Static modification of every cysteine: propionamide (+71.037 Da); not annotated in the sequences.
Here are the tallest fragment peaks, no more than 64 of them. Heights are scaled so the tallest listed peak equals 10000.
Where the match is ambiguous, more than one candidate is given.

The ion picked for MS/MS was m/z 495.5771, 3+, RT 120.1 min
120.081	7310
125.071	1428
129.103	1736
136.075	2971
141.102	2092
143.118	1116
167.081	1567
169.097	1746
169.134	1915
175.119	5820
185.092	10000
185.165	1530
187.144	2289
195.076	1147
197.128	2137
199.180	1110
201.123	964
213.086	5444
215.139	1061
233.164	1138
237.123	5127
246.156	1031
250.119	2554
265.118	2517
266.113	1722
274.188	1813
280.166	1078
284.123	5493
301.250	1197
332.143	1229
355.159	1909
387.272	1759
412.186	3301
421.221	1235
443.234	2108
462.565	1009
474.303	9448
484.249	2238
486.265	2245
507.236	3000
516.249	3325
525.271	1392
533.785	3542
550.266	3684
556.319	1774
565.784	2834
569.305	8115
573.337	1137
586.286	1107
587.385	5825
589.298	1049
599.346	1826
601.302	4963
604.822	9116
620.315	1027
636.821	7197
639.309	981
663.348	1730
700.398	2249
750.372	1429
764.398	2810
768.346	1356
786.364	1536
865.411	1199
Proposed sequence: DPAAVLFEINM(ox)AR, carrying a sodium ion in place of a proton (+21.982 Da) at an undetermined site
Posterior probability: 90%
Identified fragments:
y1: 175.119
y2: 246.156
y4: 507.236
y5: 620.315
y8^2+: 516.249
y9^2+: 565.784
y10^2+: 601.302
y11^2+: 636.821
b2: 213.086
b3: 284.123
b4: 355.159
b8: 865.411
y4-64: 443.234
y5-64: 556.319
y8-64^2+: 484.249
y9-64^2+: 533.785
y10-64^2+: 569.305
y11-64^2+: 604.822
b2-18: 195.076
b3-18: 266.113
a2: 185.092
int(LFE(na)): 412.186
int(LFE(na)I): 525.271
imm. F: 120.081

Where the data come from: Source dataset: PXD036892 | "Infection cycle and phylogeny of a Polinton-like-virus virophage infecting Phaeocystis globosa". Sample conditions: method: Q Exactive HF. Protease used: trypsin. MS/MS fragmentation: HCD.